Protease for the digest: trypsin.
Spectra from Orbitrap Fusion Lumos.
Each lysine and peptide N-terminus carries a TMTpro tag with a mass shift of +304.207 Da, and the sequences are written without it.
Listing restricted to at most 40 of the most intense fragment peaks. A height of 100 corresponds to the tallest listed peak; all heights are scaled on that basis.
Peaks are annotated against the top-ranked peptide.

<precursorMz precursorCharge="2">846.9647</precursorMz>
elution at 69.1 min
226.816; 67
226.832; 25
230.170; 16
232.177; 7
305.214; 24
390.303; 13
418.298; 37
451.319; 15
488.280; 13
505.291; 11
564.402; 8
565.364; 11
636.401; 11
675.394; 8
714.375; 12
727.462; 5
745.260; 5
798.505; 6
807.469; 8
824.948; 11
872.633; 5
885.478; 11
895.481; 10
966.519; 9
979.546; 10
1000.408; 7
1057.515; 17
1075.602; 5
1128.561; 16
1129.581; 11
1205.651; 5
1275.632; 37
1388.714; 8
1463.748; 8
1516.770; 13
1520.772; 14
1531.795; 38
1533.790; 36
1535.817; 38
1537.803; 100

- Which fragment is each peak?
  y4+ 488.28; y6+ 714.38; y10+ 1057.52; y11+ 1128.56; y12+ 1275.63; b1+ 418.30; b2+ 565.36; b3+ 636.40; b5+ 807.47; b7+ 979.55; b9+ 1205.65; a1+ 390.30; whole tag 305.21

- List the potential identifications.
  LFAGNATPELAQ[+0.9840]R, 95%

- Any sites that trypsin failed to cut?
  No missed cleavages.